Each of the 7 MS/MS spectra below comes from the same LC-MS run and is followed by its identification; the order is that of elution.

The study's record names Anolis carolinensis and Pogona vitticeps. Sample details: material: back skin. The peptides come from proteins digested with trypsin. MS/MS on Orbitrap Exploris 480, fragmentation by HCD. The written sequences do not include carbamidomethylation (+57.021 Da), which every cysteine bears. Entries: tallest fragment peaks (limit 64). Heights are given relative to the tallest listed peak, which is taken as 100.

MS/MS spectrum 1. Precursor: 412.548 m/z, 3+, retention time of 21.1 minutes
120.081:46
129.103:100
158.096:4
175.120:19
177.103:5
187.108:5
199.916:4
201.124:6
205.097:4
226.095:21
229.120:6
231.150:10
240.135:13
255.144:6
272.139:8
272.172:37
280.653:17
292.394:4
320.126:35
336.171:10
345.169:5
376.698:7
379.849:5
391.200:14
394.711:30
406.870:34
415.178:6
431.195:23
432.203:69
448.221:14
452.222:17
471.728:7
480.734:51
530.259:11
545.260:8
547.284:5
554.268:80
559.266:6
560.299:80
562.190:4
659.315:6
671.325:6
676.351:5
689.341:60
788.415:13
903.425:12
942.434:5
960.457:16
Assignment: KFGDVEKCPR [99%]
Theoretical neutral mass: 1234.6128 Da
Assignments: 554.268 y(9)^2 | 560.299 y(4) | 432.203 y(3) | 689.341 y(5) | 480.734 y(8)^2 | 120.081 imm F | 272.172 y(2) | 320.126 int FGD | 406.870 precursor-NH3^3 | 394.711 y(6)^2 | 431.195 b(4)-NH3 | 175.120 y(1) | 452.222 y(7)^2 | 280.653 y(4)^2 | 960.457 y(8) | 448.221 b(4) | 788.415 y(6) | 530.259 b(5)-NH3 | 336.171 y(5)-H2O^2 | 272.139 y(4)-NH3^2 | 545.260 y(9)-H2O^2 | 471.728 y(8)-H2O^2 | 415.178 y(3)-NH3 | 201.124 int VE-CO | 229.120 int VE | 255.144 y(2)-NH3 | 671.325 y(5)-H2O | 177.103 int FG-CO | 547.284 b(5) | 205.097 int FG | 158.096 b(3)-H2O^2

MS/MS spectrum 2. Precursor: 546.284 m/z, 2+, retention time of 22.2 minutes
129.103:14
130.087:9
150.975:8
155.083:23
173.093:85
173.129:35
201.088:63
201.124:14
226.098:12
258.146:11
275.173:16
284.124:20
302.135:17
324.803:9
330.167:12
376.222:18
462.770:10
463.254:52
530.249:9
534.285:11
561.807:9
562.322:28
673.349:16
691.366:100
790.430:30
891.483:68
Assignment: AETVEVSTQK [99%]
Theoretical neutral mass: 1090.5506 Da
Assignments: 691.366 y(6) | 173.093 a(2) | 891.483 y(8) | 201.088 b(2) | 463.254 y(4) | 173.129 int TV-CO | 790.430 y(7) | 562.322 y(5) | 284.124 b(3)-H2O | 376.222 y(3) | 302.135 b(3) | 673.349 y(6)-H2O | 275.173 y(2) | 129.103 y(1)-H2O | 201.124 int TV | 330.167 int ETV | 258.146 y(2)-NH3 | 530.249 b(5) | 130.087 y(1)-NH3

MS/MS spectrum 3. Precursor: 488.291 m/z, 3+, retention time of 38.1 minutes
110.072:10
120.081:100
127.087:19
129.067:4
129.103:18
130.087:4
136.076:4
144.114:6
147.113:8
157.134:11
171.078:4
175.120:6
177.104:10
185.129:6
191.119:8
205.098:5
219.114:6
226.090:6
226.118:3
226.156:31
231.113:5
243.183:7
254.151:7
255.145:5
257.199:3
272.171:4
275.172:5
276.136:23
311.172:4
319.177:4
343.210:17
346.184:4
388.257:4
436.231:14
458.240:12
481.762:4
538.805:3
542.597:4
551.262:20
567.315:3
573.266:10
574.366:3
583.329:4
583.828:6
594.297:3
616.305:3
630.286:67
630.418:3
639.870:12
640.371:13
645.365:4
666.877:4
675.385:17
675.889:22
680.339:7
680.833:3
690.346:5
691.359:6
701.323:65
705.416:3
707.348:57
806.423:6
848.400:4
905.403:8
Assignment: LAINRLHQELGAK [90%]
Theoretical neutral mass: 1461.8416 Da
Assignments: 675.889 y(12)^2 13C | 129.103 y(1)-H2O | 675.385 y(12)^2 | 640.371 y(11)^2 13C | 639.870 y(11)^2 | 157.134 a(2) | 110.072 imm H | 147.113 y(1) | 583.828 y(10)^2 13C | 185.129 b(2) | 275.172 y(3) | 583.329 y(10)^2 | 130.087 y(1)-NH3 | 666.877 y(12)-NH3^2 | 645.365 y(6) | 388.257 y(4)

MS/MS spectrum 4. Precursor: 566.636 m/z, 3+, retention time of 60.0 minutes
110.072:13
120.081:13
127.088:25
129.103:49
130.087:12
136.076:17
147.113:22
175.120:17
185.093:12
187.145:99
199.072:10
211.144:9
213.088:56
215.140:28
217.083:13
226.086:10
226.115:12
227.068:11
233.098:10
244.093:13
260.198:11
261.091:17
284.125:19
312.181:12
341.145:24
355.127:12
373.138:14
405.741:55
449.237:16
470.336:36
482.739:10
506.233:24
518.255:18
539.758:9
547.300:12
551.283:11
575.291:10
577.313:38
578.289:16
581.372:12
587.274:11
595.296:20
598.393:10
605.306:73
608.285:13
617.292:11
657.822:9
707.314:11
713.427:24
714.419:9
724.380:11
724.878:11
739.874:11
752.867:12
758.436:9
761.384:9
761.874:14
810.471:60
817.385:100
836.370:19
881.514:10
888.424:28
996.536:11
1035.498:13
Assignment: DRFSVPDAPDQPIIK [99%]
Theoretical neutral mass: 1696.8784 Da
Assignments: 817.385 b(7) | 187.145 y(3)^2 | 605.306 b(5) | 810.471 y(7) | 213.088 int PD | 405.741 y(7)^2 | 129.103 y(1)-H2O | 577.313 a(5) | 470.336 y(4) | 888.424 b(8) | 713.427 y(6) | 341.145 int PDQ | 506.233 b(4) | 147.113 y(1) | 284.125 int PDA | 244.093 int DQ | 120.081 imm F | 130.087 y(1)-NH3 | 547.300 y(10)^2 | 581.372 y(5)-NH3 | 185.093 int PD-CO | 551.283 int PDQPI | 260.198 y(2) | 996.536 y(9) | 881.514 y(8) | 598.393 y(5) | 211.144 int PI

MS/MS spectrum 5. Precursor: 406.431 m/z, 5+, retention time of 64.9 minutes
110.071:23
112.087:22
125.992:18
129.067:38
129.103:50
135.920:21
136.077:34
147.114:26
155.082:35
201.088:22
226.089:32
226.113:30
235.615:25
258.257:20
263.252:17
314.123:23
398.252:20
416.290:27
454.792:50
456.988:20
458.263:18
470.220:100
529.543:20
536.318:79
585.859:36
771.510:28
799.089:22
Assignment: EAMRIGAEVYHNLKGVIK [90%]
Theoretical neutral mass: 2027.0986 Da
Assignments: 470.220 b(4)-H2O | 536.318 y(9)^2 | 129.103 y(1)-H2O | 454.792 y(8)^2 | 129.067 int GA | 585.859 y(10)^2 | 136.077 imm Y | 771.510 y(7) | 416.290 y(4) | 147.114 y(1) | 235.615 b(4)-H2O^2 | 110.071 imm H | 314.123 b(3)-H2O | 201.088 b(2) | 112.087 imm R-NH3 | 398.252 int RIGA

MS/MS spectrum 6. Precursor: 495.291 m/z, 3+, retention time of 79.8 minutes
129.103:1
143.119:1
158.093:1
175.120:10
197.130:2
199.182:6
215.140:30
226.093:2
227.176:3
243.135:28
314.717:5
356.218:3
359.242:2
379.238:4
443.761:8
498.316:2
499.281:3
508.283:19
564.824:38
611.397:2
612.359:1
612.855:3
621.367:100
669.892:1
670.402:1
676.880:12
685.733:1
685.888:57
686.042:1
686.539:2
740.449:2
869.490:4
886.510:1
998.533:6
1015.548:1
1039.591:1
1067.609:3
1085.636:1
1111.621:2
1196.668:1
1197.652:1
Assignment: IELLEEELRLAR [99%]
Theoretical neutral mass: 1482.8406 Da
Assignments: 621.367 y(10)^2 | 685.888 y(11)^2 | 564.824 y(9)^2 | 215.140 a(2) | 243.135 b(2) | 508.283 y(8)^2 | 676.880 y(11)-H2O^2 | 175.120 y(1) | 443.761 y(7)^2 | 998.533 y(8)-NH3 | 199.182 int LL-CO | 314.717 y(5)^2 | 379.238 y(6)^2 | 869.490 y(7)-NH3 | 499.281 y(8)-H2O^2 | 227.176 int LL | 356.218 b(3) | 612.855 y(10)-NH3^2 | 1111.621 y(9)-NH3 | 740.449 y(6)-NH3 | 611.397 y(5)-NH3 | 498.316 y(4)-NH3 | 359.242 y(3) | 612.359 y(10)-H2O^2 | 886.510 y(7) | 158.093 y(1)-NH3 | 1015.548 y(8)

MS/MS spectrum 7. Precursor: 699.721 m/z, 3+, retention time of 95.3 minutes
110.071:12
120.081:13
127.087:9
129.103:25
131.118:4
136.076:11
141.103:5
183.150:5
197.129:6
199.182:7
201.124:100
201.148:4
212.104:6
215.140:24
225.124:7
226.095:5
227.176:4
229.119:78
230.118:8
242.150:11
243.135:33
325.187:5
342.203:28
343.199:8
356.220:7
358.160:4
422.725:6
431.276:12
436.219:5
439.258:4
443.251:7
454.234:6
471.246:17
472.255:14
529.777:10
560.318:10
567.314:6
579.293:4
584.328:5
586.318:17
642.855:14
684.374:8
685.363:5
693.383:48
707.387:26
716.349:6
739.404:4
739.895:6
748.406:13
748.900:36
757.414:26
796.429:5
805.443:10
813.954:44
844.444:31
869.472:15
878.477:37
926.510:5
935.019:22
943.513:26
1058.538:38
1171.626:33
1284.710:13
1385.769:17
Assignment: DLLELQTLIDVHFEQRK [99%]
Theoretical neutral mass: 2096.1266 Da
Assignments: 201.124 a(2) | 229.119 b(2) | 693.383 y(11)^2 | 813.954 y(13)^2 | 1058.538 y(8) | 878.477 y(14)^2 | 748.900 y(12)-NH3^2 | 243.135 int LE | 1171.626 y(9) | 844.444 y(6) | 342.203 b(3) | 707.387 y(5) | 943.513 y(7) | 757.414 y(12)^2 | 129.103 y(1)-H2O | 215.140 int TL | 935.019 y(15)^2 | 1385.769 y(11) | 471.246 b(4) | 586.318 y(9)^2 | 869.472 y(14)-H2O^2 | 642.855 y(10)^2 | 472.255 y(7)^2 | 748.406 y(12)-H2O^2 | 120.081 imm F | 1284.710 y(10) | 431.276 y(3) | 110.071 imm H | 242.150 int LQ | 529.777 y(8)^2 | 560.318 y(4) | 805.443 y(13)-NH3^2 | 684.374 y(11)-H2O^2 | 343.199 int LQT | 356.220 int LLE | 443.251 a(4) | 225.124 int LE-H2O | 199.182 int LL-CO | 197.129 int TL-H2O | 422.725 y(6)^2 | 926.510 b(8) | 325.187 int LQT-H2O | 584.328 b(5) | 227.176 int LL